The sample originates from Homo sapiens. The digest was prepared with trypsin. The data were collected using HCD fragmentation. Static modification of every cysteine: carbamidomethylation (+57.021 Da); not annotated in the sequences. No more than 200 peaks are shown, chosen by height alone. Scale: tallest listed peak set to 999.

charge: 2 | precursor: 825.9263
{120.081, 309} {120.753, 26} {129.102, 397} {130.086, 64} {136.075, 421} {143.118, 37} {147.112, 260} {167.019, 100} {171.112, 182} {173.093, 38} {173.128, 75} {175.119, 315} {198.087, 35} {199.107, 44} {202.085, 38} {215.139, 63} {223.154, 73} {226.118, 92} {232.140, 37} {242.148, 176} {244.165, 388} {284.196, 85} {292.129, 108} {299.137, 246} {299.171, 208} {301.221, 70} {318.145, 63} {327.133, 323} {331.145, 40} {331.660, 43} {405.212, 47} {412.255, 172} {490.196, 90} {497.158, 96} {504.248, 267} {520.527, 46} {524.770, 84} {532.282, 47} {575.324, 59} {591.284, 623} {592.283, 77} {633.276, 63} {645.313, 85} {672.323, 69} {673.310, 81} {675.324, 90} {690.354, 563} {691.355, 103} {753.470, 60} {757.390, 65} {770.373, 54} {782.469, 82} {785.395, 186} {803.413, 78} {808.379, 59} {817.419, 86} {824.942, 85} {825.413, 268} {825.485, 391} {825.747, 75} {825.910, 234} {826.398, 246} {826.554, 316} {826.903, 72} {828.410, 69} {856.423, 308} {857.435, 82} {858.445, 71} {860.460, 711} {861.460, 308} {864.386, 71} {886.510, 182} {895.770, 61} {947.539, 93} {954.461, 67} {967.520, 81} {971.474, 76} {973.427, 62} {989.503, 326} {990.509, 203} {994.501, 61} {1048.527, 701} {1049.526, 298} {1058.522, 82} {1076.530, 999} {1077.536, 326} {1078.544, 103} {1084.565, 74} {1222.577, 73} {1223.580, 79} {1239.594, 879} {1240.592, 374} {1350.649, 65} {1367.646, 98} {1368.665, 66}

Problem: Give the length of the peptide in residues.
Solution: 16 amino acid residues.

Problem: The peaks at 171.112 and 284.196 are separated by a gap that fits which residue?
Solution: Gap: 113.084 | Match: leucine or isoleucine (L/I) | Residue mass: 113.084

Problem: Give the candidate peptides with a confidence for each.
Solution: {"LGLQYSQ(deam)GLVSGSNAR": 0.99}

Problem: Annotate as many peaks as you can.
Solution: 136.08 -> Imm-Y; 143.12 -> a2; 171.11 -> b2; 175.12 -> y1; 242.15 -> internal LQ; 284.20 -> b3; 292.13 -> internal QY; 299.17 -> internal GLQ; 405.21 -> internal LQY; 412.26 -> b4; 504.25 -> y5; 575.32 -> b5; 591.28 -> y6; 592.28 -> y6 isotope; 675.32 -> y13-H2O^2+; 690.35 -> y7; 691.36 -> y7 isotope; 817.42 -> precursor-NH3^2+; 860.46 -> y9; 861.46 -> y9 isotope; 989.50 -> y10; 990.51 -> y10 isotope; 1058.52 -> y11-H2O; 1076.53 -> y11; 1077.54 -> y11 isotope; 1078.54 -> y11 2nd isotope; 1222.58 -> y12-NH3; 1223.58 -> y12-NH3 isotope; 1239.59 -> y12; 1240.59 -> y12 isotope; 1367.65 -> y13